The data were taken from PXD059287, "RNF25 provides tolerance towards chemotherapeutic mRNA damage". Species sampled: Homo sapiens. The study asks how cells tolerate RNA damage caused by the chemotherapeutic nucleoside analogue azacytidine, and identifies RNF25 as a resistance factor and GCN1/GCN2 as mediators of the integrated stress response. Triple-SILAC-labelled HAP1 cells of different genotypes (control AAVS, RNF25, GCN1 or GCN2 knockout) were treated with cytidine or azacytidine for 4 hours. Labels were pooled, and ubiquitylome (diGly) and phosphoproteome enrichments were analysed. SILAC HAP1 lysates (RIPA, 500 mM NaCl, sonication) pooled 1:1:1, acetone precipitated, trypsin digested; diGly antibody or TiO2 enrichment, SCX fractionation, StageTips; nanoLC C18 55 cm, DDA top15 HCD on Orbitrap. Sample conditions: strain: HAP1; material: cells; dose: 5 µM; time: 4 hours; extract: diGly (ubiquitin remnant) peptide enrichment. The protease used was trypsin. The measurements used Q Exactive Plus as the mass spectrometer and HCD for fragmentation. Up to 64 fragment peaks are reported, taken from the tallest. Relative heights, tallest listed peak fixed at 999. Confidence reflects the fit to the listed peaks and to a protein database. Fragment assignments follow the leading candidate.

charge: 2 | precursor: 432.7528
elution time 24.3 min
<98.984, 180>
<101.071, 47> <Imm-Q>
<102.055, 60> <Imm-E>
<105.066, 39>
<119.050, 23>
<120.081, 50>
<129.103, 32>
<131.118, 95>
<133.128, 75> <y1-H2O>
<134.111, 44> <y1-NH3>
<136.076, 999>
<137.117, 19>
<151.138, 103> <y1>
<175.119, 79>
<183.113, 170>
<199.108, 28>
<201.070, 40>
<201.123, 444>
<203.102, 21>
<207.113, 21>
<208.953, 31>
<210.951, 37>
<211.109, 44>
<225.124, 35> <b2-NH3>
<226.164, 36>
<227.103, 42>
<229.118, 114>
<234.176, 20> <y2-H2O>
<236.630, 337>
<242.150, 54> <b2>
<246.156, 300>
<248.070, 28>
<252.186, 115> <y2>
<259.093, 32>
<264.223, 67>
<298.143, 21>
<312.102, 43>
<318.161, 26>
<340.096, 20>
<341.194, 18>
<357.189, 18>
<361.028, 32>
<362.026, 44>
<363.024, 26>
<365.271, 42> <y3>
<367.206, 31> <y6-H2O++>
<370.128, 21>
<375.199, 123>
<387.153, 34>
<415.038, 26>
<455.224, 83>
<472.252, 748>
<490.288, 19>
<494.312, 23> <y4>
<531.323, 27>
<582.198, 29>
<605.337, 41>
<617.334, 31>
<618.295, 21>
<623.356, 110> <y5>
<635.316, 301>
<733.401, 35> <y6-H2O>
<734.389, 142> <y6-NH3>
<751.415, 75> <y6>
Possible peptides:
#1 LQEEITK[Label:2H(4)]	45%
#2 IQEEITK[Label:2H(4)]	45%